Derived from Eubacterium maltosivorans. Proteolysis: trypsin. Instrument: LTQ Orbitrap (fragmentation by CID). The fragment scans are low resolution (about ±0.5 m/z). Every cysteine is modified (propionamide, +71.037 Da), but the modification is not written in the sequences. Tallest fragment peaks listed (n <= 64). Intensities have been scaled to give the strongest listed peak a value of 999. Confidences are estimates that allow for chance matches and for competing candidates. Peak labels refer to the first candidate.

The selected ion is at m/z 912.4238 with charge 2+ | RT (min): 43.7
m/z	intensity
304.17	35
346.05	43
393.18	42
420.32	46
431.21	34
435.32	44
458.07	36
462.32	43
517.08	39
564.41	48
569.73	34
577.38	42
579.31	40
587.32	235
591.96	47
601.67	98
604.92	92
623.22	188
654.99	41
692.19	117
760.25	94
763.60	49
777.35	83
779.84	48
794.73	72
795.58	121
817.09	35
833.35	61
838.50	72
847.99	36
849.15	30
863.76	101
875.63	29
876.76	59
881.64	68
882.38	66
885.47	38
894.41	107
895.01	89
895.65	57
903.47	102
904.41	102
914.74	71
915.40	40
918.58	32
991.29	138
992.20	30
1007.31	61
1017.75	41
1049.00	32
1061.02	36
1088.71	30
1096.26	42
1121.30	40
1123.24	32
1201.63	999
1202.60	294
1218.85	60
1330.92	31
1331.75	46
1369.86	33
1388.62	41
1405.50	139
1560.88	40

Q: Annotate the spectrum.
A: 304.17 y2; 692.19 y5; 991.29 y8; 1201.63 y10; 601.67 y10 2+; 760.25 y13 2+; 795.58 y14 2+; 393.18 b4; 623.22 b6; 833.35 b8; 1405.50 b13; 1388.62 b13-NH3; 903.47 prec-H2O 2+; 992.20 y8 M+1; 1202.60 y10 M+1

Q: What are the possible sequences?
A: AYASTEPLNNACVDER
Certainty: 90%
Other possibilities: n/a

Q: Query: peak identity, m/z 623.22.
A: You are looking at b6 at m/z 623.22, which corresponds to the first 6 residues (AYASTE), charge 1+.

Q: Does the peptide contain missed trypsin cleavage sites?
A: Count: 0.

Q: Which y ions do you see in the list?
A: y2, y5, y8, y10, y13 and y14.

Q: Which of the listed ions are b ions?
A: b4, b6, b8 and b13.